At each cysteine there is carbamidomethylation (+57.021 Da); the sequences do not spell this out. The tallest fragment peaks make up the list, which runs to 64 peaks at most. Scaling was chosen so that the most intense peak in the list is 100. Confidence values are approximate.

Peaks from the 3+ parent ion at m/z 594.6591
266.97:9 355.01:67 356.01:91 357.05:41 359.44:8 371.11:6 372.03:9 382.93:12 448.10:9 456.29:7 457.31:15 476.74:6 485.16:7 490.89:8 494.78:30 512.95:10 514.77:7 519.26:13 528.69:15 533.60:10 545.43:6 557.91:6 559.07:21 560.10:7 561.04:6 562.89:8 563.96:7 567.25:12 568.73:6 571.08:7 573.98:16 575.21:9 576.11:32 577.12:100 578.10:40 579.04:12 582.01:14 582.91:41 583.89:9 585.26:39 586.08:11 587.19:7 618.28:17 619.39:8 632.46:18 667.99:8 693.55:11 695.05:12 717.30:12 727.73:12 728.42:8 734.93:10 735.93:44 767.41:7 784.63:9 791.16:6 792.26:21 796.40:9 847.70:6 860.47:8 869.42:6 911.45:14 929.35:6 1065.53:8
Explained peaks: 448.10 (y4), 519.26 (y5), 618.28 (y6), 717.30 (y7), 359.44 (y7++), 457.31 (y9++), 514.77 (y10++), 693.55 (y14++), 869.42 (b9), 1065.53 (b11), 533.60 (b11++), 582.91 (b12++), 632.46 (b13++), 667.99 (b14++), 573.98 (b12-H2O++), 619.39 (y6 isotope)
First choice: IAVITQGADPVVVAEDGK 90%
Modifications: none; Molecular formula: C78H132N20O27; Monoisotopic mass: 1780.9571 Da; Precursor error: -0.9 ppm; Matched intensity: 19%

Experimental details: The sample was digested using trypsin. Method used for fragmentation: CID. Fragment masses are of low resolution, good to about 0.5 m/z.